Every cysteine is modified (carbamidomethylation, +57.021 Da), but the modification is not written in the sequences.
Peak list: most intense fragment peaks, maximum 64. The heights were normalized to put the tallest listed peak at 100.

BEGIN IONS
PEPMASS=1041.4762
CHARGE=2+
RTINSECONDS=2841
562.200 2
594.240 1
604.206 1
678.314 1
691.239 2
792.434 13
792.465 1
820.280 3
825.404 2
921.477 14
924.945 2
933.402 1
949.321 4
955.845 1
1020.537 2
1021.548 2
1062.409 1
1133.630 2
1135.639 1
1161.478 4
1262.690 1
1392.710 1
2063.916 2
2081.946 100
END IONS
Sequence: DTSEEEEELVEPVSAHGPK
ID confidence: highly likely
Also possible: none
Mods: none; Theoretical neutral mass: 2080.9437 Da; Precursor mass error: -2.8 ppm; Matched intensity: 90%; Cleavages seen: 8 of 18; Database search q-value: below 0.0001; Neutral mass: 2080.938 Da; Order not shown by the fragments: D1-E4, P12-K19
Fragment ions:
precursor: 2081.946
y9: 921.477
y8: 792.434
b10: 1161.478
b8: 949.321
b7: 820.280
b6: 691.239
y15^2+: 825.404
y11: 1133.630
b5: 562.200
y10: 1020.537
b9: 1062.409

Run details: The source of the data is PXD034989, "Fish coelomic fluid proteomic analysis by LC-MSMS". The digestion used trypsin. Measured on timsTOF Pro.